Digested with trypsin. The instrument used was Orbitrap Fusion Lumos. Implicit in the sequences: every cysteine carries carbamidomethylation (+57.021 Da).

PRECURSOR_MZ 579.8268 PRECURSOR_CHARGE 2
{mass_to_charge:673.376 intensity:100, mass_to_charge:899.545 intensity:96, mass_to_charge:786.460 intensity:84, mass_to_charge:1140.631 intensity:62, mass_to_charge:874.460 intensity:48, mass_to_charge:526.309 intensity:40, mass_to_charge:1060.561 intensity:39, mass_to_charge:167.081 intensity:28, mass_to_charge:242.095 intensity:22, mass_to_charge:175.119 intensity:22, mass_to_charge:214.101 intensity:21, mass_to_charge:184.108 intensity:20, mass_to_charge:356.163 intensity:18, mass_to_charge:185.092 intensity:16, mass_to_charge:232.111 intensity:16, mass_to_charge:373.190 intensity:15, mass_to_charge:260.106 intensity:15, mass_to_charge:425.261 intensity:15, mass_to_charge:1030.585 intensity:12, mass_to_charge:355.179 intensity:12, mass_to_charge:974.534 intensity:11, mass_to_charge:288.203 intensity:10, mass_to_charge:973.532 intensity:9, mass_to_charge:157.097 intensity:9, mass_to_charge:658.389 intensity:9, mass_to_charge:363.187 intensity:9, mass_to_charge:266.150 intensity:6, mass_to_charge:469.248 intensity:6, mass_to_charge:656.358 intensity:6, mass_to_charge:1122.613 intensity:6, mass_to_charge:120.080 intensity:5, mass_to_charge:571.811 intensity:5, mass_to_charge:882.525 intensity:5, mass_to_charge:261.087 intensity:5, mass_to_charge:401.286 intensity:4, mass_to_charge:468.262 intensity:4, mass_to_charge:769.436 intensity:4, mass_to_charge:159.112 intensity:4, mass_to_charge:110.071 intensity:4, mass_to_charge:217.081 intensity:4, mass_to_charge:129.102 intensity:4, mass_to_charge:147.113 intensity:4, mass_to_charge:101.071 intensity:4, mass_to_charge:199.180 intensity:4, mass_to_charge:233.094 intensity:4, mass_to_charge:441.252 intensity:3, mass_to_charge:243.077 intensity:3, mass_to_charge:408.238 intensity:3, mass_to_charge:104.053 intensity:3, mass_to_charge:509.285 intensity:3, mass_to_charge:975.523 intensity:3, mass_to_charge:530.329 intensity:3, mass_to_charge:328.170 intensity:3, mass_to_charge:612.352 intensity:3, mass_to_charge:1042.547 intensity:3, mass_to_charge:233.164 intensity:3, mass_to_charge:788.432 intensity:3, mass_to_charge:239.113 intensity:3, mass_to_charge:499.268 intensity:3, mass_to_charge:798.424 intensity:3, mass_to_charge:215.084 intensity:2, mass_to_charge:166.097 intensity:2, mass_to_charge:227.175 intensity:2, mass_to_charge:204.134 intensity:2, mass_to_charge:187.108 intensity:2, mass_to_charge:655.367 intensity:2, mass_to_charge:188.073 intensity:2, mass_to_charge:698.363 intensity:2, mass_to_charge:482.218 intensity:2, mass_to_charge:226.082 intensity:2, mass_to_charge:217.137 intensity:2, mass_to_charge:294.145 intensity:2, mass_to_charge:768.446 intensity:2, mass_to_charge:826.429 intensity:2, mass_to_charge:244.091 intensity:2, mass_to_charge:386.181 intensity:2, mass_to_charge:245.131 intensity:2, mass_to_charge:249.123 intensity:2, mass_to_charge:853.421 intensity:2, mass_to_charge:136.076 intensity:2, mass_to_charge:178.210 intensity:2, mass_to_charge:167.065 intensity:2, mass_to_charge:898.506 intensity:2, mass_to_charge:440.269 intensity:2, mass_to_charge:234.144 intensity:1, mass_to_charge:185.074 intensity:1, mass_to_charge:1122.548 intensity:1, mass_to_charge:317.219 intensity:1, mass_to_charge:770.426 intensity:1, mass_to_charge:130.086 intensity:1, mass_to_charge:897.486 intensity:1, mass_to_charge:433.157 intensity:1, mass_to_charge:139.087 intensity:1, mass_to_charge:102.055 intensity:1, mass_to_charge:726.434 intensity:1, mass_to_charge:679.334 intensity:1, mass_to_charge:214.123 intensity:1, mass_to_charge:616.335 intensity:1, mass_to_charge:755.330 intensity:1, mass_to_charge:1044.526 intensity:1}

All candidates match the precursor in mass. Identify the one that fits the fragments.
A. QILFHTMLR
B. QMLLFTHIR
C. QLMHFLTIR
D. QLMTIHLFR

Selected: B, QMLLFTHIR. Matched b and y ions by option: 3 for A, 10 for B, 5 for C and 4 for D.

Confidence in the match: very high, 99%
Marked peaks: 101.071 a1 | 104.053 immonium M | 110.071 immonium H | 120.080 immonium F | 175.119 y1 | 199.180 int LL-CO | 217.137 int ML-CO | 227.175 int LL | 232.111 a2 | 239.113 int TH | 242.095 b2-H2O | 243.077 b2-NH3 | 245.131 int ML | 249.123 int FT | 260.106 b2 | 288.203 y2 | 355.179 b3-H2O | 356.163 b3-NH3 | 373.190 b3 | 386.181 int FTH | 408.238 y3-NH3 | 425.261 y3 | 468.262 b4-H2O | 469.248 b4-NH3 | 499.268 int LFTH | 509.285 y4-NH3 | 526.309 y4 | 655.367 y5-H2O | 673.376 y5 | 768.446 y6-H2O | 769.436 y6-NH3 | 786.460 y6 | 882.525 y7-NH3 | 899.545 y7 | 1030.585 y8